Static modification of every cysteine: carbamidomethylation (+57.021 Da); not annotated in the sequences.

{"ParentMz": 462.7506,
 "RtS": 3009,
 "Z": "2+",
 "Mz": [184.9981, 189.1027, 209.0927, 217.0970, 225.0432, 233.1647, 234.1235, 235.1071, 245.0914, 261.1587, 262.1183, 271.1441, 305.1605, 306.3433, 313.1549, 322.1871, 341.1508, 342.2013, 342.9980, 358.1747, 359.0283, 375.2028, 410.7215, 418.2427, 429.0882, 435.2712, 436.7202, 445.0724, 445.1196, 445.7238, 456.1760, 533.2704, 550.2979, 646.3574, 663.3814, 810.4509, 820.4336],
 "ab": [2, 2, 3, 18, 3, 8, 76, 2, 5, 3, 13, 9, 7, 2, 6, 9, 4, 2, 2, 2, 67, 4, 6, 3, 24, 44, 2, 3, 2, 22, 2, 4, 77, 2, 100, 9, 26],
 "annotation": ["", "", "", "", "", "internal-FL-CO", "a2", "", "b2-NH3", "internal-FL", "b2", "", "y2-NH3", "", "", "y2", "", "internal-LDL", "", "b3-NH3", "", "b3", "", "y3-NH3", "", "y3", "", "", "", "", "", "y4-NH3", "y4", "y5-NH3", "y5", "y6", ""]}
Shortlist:
#1 NFLDLFR - firm
Modifications: none
Calculated mass: 923.4865 Da
Precursor mass error: +0.2 ppm
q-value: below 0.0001
Protein's organism: Chaetomium thermophilum

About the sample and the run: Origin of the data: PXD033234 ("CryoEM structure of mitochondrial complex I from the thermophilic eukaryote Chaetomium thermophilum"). Biological source: Thermochaetoides thermophila. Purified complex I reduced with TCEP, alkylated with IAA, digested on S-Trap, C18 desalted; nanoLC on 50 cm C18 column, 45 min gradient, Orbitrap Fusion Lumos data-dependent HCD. The sample: material: purified mitochondrial complex I. The proteins were cleaved with trypsin. The instrument was Orbitrap Fusion Lumos, and the fragmentation method was HCD.